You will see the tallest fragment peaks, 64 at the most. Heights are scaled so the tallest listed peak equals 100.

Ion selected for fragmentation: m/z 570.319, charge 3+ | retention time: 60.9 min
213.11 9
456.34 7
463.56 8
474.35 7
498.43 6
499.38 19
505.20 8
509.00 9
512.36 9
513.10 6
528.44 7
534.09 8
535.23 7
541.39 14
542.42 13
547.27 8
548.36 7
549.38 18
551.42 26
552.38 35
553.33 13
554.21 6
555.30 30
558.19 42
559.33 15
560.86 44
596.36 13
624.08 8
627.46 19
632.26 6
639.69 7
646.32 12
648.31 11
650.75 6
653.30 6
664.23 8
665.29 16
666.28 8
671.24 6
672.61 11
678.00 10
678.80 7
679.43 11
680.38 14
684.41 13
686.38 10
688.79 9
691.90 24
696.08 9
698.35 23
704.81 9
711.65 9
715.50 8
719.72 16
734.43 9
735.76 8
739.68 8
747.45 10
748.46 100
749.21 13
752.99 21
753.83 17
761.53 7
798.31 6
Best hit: KVVRQSLSLAEEH(cam)R 15% / DPDSHIVKKINSLNK as its M+1 isotope 5% / KVVRQSLSLAEE(cam)HR 5%
Fragment assignments for the first candidate: 627.46 (y4); 698.35 (y5); 691.90 (y11(2+)); 680.38 (y5-H2O or b6-H2O)

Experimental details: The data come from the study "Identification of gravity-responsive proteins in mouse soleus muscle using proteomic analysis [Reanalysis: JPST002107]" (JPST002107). The sample is from Mus musculus. The digestion used trypsin. Precursors were fragmented using CID; instrument: LTQ Orbitrap Elite. The fragment scans are low resolution (about ±0.5 m/z).